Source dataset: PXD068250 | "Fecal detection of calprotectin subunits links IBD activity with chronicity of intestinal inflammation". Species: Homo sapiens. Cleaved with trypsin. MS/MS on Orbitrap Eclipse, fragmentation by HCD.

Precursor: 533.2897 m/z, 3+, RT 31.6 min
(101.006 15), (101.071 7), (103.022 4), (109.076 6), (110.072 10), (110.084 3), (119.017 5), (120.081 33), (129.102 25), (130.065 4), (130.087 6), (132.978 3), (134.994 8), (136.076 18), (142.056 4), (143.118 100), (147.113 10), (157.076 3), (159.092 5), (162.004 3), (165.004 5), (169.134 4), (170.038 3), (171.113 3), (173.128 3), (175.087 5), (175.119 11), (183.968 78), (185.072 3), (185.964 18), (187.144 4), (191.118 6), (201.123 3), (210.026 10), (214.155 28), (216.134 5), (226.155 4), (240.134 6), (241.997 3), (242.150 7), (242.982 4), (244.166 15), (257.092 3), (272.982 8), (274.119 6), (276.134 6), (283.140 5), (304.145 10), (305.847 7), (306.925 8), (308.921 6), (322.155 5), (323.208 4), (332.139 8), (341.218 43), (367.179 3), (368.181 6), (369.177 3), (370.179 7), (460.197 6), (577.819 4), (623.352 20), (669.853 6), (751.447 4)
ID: [+57.0215]-LSWFQQKPGQPPK, 70%
Fragment matches: [(101.071, "immonium Q"), (120.081, "immonium F"), (129.102, "y1-H2O+"), (130.087, "y1-NH3+"), (143.118, "a1+"), (147.113, "y1+"), (159.092, "immonium W"), (171.113, "b1+"), (226.155, "y2-H2O+"), (240.134, "b2-H2O+"), (244.166, "y2+"), (283.140, "internal PGQ"), (323.208, "y3-H2O+"), (341.218, "y3+"), (577.819, "y10++"), (623.352, "y6+"), (751.447, "y7+")]